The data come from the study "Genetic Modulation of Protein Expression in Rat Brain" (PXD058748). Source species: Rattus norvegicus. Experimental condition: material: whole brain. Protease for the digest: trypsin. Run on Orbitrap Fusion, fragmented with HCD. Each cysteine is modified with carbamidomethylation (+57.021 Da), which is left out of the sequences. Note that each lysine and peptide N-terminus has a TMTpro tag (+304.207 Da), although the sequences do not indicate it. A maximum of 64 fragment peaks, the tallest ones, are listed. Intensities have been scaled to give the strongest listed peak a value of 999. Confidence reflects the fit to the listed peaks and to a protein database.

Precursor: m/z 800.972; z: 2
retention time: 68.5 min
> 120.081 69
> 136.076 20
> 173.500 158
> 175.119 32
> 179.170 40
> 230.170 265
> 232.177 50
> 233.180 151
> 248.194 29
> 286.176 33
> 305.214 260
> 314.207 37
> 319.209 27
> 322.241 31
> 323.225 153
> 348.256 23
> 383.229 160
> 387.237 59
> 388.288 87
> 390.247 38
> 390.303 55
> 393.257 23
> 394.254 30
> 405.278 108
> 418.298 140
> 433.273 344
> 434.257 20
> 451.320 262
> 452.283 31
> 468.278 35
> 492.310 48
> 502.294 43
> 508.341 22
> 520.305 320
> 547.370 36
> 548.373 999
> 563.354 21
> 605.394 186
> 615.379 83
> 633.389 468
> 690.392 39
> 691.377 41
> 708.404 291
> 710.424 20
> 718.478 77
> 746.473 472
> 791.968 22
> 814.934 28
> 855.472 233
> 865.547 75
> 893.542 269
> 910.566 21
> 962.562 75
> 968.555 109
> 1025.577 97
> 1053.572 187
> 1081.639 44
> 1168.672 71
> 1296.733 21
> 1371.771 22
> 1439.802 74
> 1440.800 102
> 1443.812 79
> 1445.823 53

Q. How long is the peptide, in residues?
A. It has 8 residues.

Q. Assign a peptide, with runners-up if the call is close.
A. QSLLFCPK
Match confidence: 0.99

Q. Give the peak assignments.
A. 548.37: y2, 746.47: b4, 633.39: b3, 433.27: b1, 520.31: b2, 708.40: y3, 893.54: b5, 451.32: y1, 305.21: intact tag, 855.47: y4, 1053.57: b6, 605.39: a3, 968.56: y5, 405.28: a1, 1025.58: a6, 615.38: b3-H2O, 718.48: a4, 865.55: a5, 1168.67: y7, 120.08: Imm-F, 492.31: a2, 1081.64: y6, 502.29: b2-H2O, 691.38: y3-NH3, 690.39: y3-H2O, 314.21: SLL internal, 791.97: p-H2O++

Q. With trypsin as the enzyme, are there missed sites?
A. No missed cleavages.

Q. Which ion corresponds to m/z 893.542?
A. Ion: b5. m/z: 893.542. Corresponds to the first 5 residues (QSLLF), charge 1+.

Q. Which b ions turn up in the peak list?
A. b1, b2, b3, b4, b5 and b6.

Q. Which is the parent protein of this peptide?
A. OCIA domain-containing protein 1 (Ociad2, A0ABK0L9E1), residues 151 to 158 (shared; other genes: 1).